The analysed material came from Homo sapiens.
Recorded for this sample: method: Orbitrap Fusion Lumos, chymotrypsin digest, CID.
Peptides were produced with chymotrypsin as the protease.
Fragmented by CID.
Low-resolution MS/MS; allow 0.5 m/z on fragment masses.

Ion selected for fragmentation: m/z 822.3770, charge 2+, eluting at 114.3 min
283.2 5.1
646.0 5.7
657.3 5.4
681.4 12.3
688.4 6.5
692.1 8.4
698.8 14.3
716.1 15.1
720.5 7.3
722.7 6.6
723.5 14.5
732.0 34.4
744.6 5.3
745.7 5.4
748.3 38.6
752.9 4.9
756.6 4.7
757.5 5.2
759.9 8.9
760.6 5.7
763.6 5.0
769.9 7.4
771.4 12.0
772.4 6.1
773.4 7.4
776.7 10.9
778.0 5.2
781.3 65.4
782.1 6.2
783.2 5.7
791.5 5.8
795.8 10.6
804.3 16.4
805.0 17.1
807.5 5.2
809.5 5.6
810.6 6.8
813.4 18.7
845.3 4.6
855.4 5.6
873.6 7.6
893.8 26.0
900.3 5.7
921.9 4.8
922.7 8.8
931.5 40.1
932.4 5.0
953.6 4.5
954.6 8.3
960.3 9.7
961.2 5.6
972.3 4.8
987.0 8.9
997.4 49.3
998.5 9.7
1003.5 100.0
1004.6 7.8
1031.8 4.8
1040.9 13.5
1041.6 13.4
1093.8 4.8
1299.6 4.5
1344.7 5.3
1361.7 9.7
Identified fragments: 283.2 -> y2, 771.4 -> y7, 900.3 -> y8, 873.6 -> b8, 1361.7 -> b13, 855.4 -> b8-H2O, 813.4 -> precursor-H2O++, 772.4 -> y7 isotope
Putative IDs: {"TLTISDLEC[Carbamidomethyl]ADAATY": "toss-up"}
Precursor neutral mass: 1642.739 Da